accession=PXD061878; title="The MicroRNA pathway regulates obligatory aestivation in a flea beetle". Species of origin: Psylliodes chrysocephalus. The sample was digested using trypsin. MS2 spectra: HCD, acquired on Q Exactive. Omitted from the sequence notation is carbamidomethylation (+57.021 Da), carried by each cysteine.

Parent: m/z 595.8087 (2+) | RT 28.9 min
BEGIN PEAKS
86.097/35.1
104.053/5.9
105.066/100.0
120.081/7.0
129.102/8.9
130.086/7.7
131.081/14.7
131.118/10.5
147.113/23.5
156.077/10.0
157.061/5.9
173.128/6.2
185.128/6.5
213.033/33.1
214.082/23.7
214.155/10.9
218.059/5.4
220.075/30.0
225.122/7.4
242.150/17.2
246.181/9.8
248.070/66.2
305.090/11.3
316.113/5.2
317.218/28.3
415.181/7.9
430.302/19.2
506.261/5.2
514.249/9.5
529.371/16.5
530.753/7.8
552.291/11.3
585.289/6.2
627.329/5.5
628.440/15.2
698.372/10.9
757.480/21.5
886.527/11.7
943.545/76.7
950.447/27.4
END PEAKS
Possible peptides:
- SCGEEVVIAVK 99%
Modifications: only the fixed ones; Chemical formula: C50H87N13O18S; Share of listed intensity explained: 56%; Backbone bonds with an ion: 10 of 10; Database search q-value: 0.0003; Organism: Psylliodes chrysocephalus; Stretches of unproven order: none
Assignments: 943.545 (y9); 248.070 (b2); 86.097 (imm. L/I); 220.075 (a2); 317.218 (y3); 147.113 (y1); 757.480 (y7); 430.302 (y4); 529.371 (y5); 628.440 (y6); 886.527 (y8); 305.090 (b3); 552.291 (y10++); 246.181 (y2); 129.102 (y1-H2O); 415.181 (internal GEEV); 130.086 (y1-NH3); 185.128 (internal IA); 218.059 (internal CG); 316.113 (internal GEE)